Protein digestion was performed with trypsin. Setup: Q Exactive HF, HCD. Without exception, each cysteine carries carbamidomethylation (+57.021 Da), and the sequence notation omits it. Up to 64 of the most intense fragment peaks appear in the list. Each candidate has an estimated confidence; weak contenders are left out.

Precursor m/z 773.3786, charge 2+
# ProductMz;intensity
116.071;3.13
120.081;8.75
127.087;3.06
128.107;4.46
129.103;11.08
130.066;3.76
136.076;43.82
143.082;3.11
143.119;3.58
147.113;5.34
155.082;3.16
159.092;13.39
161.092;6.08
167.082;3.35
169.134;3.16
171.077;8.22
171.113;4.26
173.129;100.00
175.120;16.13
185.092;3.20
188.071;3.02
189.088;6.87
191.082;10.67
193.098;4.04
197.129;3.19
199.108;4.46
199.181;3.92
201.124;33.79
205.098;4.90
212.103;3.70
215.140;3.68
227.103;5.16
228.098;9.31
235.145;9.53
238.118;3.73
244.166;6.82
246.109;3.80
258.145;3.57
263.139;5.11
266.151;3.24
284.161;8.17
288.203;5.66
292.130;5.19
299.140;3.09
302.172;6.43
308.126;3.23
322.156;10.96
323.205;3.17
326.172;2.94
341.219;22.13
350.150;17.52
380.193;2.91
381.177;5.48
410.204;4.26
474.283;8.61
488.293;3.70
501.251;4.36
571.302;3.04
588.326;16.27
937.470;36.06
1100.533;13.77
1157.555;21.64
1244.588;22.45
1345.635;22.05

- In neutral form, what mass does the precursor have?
  (m/z − 1.00728) × 2 = 1544.743 Da.

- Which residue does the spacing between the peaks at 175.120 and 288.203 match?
  The match is leucine or isoleucine (L/I): gap 113.083, residue mass 113.084.

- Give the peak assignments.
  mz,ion
136.076,imm(Y)
159.092,imm(W)
161.092,internal-TS-CO
171.077,internal-TS-H2O
173.129,a2
175.120,y1
189.088,internal-TS
197.129,internal-IT-H2O
201.124,b2
215.140,internal-IT
228.098,internal-TSG-H2O
246.109,internal-TSG
284.161,b3-H2O
288.203,y2
302.172,b3
308.126,internal-SGY
322.156,internal-YW-CO
350.150,internal-YW
474.283,y3
571.302,y4-NH3
588.326,y4
937.470,y6
1100.533,y7
1157.555,y8
1244.588,y9
1345.635,y10

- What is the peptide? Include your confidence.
  1. SITSGYYWNWIR	high, 99%

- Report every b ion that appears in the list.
  b2 and b3.